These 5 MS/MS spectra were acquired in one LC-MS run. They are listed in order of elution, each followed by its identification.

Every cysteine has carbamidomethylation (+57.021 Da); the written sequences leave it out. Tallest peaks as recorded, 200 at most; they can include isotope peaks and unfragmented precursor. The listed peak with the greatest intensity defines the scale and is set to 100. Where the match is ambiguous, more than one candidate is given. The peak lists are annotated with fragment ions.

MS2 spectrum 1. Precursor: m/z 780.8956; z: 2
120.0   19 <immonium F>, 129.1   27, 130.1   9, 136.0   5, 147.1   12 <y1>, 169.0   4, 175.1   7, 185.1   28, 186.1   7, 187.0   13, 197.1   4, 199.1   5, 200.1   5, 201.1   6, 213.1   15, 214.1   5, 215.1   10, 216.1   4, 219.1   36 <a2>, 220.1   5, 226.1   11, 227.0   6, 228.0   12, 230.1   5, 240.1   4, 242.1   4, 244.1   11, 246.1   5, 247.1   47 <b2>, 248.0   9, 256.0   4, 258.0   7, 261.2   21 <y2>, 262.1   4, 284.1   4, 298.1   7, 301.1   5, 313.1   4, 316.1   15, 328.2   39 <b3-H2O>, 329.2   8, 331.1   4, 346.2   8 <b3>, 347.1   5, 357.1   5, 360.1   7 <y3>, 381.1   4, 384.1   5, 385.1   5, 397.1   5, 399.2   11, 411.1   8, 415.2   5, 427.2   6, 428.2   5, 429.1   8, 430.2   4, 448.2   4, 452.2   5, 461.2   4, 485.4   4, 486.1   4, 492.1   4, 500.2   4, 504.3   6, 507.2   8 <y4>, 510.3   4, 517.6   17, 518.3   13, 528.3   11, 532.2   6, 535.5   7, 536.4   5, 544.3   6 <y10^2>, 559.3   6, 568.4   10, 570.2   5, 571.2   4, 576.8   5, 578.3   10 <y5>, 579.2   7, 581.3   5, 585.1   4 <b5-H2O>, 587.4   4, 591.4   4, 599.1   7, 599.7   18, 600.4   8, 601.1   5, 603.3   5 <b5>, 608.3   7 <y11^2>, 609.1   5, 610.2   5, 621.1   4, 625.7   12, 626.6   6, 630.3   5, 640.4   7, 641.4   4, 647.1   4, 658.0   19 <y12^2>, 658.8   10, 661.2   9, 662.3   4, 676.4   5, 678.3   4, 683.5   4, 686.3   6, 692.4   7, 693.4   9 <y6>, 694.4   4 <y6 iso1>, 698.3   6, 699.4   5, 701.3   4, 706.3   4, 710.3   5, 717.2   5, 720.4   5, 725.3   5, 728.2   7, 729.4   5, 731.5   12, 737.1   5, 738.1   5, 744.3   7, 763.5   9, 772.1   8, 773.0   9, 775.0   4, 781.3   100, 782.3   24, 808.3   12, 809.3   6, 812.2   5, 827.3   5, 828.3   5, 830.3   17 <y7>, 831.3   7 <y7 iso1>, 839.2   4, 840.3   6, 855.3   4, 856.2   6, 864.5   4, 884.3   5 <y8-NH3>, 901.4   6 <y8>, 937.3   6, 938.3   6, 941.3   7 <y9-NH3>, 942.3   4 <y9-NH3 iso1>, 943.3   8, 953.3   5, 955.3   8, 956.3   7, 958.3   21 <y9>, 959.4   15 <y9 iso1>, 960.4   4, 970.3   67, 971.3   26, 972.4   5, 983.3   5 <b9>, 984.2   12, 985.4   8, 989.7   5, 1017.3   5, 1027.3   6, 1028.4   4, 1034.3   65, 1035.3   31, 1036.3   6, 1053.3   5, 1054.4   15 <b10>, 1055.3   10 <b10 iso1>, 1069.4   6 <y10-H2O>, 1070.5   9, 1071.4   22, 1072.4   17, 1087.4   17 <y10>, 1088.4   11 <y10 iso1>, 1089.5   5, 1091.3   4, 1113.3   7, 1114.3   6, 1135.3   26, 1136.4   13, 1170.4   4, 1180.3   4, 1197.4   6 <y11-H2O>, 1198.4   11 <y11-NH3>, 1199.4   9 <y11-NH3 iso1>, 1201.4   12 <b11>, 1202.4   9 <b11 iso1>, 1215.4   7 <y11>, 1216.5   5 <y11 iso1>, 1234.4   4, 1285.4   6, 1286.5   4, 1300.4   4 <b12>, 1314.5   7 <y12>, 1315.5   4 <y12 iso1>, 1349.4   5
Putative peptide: VFVQEGAHDAFVNK
Assignment confidence: high
Close rivals: -

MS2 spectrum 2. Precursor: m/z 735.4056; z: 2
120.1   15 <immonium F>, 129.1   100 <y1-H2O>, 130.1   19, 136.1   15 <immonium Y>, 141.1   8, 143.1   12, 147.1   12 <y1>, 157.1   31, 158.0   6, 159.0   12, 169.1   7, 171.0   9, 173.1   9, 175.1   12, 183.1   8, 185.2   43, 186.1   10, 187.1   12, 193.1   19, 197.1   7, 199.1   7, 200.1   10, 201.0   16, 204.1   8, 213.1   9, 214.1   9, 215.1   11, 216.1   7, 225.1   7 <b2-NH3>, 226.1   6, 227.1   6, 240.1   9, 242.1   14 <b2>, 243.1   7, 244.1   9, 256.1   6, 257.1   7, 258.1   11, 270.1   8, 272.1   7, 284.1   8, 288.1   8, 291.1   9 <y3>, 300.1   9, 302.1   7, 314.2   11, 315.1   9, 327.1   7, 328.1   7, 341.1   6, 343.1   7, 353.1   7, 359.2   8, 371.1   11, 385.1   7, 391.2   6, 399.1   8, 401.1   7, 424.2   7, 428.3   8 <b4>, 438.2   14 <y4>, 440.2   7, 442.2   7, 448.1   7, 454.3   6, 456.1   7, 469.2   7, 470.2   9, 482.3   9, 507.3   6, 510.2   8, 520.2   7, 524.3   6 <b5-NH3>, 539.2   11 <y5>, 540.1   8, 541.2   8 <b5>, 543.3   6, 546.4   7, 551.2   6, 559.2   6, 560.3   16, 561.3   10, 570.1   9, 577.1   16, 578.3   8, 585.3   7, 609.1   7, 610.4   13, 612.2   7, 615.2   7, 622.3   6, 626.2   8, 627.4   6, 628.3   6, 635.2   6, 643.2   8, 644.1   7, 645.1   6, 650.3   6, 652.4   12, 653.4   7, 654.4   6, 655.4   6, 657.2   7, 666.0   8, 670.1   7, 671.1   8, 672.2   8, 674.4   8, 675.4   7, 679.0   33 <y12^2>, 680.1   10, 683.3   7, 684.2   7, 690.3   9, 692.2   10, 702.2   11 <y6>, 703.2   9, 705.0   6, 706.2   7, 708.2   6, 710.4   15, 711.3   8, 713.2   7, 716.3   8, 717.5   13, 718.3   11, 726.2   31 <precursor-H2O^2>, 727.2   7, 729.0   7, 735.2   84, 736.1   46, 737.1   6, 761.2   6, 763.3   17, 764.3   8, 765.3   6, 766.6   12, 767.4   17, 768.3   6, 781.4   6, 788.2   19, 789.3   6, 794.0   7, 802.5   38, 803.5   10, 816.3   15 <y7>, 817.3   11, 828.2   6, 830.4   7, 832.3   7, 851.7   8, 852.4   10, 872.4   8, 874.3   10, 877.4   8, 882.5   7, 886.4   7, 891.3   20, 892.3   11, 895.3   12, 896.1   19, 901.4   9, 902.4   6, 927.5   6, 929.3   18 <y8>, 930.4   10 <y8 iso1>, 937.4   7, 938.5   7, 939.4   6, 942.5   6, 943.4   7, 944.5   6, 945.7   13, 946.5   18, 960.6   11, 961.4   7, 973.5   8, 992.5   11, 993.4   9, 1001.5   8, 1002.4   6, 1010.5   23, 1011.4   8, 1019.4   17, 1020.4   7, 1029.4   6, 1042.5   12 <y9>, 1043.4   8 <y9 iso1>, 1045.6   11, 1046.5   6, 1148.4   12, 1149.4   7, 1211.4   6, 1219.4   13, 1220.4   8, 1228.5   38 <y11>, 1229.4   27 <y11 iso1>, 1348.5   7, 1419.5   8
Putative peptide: LKGELLNYTFGSK
Assignment confidence: fairly high
Close rivals: -

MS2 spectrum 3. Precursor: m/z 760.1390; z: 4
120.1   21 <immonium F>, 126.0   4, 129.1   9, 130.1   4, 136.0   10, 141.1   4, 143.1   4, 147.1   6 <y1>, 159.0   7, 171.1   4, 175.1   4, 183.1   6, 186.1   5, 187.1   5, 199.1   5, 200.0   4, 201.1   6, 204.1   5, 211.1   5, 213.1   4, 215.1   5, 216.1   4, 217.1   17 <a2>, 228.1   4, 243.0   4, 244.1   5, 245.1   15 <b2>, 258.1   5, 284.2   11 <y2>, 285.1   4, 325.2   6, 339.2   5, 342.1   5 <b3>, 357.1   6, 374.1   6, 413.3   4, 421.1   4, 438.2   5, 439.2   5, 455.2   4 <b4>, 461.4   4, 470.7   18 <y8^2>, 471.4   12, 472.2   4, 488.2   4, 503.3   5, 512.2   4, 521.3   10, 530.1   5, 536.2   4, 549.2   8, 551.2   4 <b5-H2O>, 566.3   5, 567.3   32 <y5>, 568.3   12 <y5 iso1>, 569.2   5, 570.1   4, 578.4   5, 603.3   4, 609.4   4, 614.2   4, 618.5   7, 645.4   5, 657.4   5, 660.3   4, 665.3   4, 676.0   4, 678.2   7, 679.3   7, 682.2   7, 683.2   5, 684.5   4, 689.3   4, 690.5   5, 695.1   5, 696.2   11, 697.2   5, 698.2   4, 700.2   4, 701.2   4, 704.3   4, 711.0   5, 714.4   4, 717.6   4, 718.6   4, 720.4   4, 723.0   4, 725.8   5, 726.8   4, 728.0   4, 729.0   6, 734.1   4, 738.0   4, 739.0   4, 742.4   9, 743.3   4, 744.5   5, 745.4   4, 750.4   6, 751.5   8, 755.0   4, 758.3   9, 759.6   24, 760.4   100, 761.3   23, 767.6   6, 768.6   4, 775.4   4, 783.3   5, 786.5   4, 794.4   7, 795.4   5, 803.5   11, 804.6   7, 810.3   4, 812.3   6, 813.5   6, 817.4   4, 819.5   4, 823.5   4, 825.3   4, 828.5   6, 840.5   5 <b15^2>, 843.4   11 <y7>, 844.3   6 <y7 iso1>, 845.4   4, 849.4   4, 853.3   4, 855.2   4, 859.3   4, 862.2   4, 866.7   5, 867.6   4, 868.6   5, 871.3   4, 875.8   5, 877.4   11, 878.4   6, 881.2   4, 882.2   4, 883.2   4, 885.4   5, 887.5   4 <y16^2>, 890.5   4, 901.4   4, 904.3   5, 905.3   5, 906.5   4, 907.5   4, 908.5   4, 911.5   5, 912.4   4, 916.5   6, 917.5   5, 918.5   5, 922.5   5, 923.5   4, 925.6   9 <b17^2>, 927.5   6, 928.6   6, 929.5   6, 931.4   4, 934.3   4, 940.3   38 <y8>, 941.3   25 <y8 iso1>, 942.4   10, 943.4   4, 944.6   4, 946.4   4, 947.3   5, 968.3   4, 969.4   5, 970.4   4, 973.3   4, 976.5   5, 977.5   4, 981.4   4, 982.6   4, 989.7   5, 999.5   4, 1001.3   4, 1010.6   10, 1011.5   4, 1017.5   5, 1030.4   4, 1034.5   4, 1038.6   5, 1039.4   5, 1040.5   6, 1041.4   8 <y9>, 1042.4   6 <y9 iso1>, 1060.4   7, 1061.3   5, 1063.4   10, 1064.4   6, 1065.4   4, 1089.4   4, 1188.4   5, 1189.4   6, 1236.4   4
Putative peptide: DEPLNLKPNDKNTLSVAFTPFEPGEHK
Assignment confidence: high
Close rivals: -

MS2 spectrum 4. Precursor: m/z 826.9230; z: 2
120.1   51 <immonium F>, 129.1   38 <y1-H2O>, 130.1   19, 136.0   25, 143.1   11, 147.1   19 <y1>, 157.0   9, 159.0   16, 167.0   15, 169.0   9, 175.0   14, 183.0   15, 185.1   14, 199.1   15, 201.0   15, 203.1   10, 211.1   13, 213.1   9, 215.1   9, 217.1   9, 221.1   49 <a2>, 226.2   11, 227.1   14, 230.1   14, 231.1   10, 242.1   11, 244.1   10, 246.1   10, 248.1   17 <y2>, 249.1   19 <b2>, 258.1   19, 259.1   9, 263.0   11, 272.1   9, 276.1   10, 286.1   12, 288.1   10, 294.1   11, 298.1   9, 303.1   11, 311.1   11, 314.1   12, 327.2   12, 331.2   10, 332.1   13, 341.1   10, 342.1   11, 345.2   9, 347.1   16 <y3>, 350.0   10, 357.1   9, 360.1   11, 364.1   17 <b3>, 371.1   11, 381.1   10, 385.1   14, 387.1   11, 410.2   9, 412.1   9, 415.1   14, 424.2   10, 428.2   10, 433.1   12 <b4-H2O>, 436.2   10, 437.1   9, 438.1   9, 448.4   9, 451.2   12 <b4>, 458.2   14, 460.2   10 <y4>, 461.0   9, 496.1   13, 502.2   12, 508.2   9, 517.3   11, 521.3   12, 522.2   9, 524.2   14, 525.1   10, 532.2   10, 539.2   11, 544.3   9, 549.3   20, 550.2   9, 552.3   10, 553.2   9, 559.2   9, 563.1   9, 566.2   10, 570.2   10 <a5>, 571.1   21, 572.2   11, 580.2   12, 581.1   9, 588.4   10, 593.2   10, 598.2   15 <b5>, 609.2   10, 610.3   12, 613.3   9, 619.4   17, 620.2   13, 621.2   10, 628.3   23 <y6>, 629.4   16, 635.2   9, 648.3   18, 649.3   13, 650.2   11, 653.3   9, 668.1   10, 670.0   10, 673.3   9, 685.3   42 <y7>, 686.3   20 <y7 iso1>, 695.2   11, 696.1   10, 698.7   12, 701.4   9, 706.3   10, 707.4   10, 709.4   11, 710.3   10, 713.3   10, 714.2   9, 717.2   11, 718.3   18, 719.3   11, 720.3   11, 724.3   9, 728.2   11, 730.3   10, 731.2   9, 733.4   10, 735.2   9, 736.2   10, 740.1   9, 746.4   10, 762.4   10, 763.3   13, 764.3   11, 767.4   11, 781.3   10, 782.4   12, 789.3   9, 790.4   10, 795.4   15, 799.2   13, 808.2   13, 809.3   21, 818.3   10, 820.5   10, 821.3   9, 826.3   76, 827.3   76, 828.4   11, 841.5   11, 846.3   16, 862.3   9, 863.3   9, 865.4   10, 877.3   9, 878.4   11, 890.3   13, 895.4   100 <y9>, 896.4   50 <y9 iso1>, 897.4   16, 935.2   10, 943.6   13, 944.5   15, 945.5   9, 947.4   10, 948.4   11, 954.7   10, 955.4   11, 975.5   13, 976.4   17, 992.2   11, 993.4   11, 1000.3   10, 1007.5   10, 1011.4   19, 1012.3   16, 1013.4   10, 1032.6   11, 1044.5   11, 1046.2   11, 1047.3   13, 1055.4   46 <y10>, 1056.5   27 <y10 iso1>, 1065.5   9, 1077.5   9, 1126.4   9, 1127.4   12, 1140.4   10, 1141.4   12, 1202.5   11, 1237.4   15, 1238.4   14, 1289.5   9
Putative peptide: TFDSFCPLGPAIVTK
Assignment confidence: high
Close rivals: -

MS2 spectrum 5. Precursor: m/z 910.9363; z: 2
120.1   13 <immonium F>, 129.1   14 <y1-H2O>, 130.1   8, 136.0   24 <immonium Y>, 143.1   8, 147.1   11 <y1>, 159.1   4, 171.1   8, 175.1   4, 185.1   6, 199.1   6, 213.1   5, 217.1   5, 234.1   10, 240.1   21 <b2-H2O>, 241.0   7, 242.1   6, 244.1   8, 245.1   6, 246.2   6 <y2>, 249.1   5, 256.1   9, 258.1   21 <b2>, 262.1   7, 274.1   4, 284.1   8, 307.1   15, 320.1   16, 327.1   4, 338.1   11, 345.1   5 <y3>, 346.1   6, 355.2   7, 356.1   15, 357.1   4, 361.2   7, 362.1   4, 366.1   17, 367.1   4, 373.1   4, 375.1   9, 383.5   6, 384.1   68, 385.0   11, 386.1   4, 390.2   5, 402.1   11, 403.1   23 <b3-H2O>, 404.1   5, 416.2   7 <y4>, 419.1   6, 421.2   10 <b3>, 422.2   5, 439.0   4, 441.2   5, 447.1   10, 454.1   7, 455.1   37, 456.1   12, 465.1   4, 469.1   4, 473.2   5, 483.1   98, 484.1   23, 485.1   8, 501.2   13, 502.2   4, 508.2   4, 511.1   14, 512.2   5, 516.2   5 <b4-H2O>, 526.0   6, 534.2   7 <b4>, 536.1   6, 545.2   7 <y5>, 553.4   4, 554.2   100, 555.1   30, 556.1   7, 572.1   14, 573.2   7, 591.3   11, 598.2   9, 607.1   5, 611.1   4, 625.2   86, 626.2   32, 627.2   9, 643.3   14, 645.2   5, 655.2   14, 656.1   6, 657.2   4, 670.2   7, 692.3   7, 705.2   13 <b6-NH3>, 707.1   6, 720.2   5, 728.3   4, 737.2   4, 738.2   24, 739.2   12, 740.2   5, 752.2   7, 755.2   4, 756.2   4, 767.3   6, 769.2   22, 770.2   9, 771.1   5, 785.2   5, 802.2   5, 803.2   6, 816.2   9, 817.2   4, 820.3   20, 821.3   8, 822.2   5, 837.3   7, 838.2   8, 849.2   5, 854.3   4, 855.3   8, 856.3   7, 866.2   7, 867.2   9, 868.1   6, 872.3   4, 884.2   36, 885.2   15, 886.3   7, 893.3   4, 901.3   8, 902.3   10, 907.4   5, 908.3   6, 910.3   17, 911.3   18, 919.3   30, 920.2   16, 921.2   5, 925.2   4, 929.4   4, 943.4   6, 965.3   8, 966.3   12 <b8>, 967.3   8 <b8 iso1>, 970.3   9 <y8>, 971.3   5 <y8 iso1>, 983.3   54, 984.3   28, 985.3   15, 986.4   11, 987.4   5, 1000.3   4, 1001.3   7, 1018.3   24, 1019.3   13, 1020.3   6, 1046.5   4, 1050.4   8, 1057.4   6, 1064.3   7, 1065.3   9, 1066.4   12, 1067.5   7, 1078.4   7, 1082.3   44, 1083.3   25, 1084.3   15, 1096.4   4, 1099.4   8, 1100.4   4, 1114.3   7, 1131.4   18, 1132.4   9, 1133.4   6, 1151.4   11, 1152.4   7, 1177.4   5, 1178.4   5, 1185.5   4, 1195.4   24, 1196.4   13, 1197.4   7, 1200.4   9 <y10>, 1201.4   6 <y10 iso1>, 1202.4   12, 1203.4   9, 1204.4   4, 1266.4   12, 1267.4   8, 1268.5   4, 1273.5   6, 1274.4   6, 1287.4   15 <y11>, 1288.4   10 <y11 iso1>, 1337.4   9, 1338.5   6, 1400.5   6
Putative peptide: EQYLSTEDYFEAVVK
Assignment confidence: fairly high
Close rivals: -

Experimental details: Sample source (organism): Exaiptasia diaphana. The sample: material: host tissue fraction (symbionts removed). Peptides were produced with trypsin as the protease. Data were collected with HCD fragmentation on Orbitrap Fusion Lumos. Fragment masses are of low resolution, good to about 0.5 m/z.